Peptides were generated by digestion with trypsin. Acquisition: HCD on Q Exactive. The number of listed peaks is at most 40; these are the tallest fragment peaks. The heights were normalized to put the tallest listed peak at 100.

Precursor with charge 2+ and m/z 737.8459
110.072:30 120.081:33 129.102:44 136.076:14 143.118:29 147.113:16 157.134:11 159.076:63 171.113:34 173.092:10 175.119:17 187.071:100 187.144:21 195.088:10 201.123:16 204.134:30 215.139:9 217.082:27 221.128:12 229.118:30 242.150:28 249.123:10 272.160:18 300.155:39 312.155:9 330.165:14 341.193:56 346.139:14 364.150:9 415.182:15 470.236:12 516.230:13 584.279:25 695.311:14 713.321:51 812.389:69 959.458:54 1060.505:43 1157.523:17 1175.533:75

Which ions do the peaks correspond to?
147.113 y1 +K, 204.134 y2 +G, 341.193 y3 +H, 470.236 y4 +E, 584.279 y5 +N, 713.321 y6 +E, 812.389 y7 +V, 959.458 y8 +F, 1060.505 y9 +T, 1175.533 y10 +D, 187.071 b2 +DA, 300.155 b3 +I, 415.182 b4 +D, 516.230 b5 +T, 129.102 y1-H2O, 695.311 y6-H2O, 1157.523 y10-H2O, 159.076 a2, 272.160 a3, 195.088 internal HG, 201.123 internal ID-CO, 217.082 internal DT, 221.128 internal TF-CO, 229.118 internal ID, 249.123 internal TF, 312.155 internal IDT-H2O, 330.165 internal IDT, 346.139 internal DTF-H2O, 364.150 internal DTF, 110.072 imm H, 120.081 imm F

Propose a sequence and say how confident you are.
DAIDTFVENEHGK (0.99)

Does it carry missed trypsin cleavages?
None present.

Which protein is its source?
GTPase Der (der, A3DE77, Acetivibrio thermocellus), residues 214 to 226.